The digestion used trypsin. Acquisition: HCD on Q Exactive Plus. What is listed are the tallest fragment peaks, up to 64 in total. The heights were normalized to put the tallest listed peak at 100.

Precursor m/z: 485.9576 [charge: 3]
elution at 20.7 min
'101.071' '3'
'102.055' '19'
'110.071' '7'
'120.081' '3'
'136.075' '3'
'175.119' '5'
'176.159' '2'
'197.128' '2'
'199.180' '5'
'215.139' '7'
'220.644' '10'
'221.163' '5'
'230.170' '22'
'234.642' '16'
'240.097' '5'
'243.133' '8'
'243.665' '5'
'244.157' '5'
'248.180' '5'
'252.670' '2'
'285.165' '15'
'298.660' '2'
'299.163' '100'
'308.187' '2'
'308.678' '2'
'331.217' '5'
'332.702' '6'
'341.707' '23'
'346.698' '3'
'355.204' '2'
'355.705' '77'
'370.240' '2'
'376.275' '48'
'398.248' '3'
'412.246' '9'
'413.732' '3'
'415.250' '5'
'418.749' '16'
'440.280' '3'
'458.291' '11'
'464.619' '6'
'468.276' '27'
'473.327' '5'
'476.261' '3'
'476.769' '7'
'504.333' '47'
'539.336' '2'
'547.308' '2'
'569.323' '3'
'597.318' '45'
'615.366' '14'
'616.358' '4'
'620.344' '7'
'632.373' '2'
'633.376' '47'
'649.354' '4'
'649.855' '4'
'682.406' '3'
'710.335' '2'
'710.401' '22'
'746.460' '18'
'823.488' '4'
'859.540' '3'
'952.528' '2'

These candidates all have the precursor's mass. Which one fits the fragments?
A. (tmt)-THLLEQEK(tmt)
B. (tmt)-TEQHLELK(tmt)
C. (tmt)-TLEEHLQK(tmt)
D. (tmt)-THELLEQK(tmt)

Best fit: D
Matched b and y ions: 7 for A, 2 for B, 6 for C and 17 for D.

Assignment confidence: secure, 99%
Marked peaks: {"101.071": "immonium Q", "102.055": "immonium E", "110.071": "immonium H", "215.139": "int EL-CO", "230.170": "whole tag", "234.642": "b2^2+", "243.133": "int EL", "244.157": "y2-NH3^2+", "252.670": "y2^2+", "299.163": "b3^2+", "308.187": "y3-H2O^2+", "308.678": "y3-NH3^2+", "331.217": "b1", "346.698": "b4-H2O^2+", "355.705": "b4^2+", "376.275": "y1", "412.246": "b5^2+", "440.280": "a2", "468.276": "b2", "476.769": "b6^2+", "504.333": "y2", "569.323": "a3", "597.318": "b3", "615.366": "y3-H2O", "633.376": "y3", "682.406": "a4", "710.401": "b4", "746.460": "y4", "823.488": "b5", "859.540": "y5", "952.528": "b6"}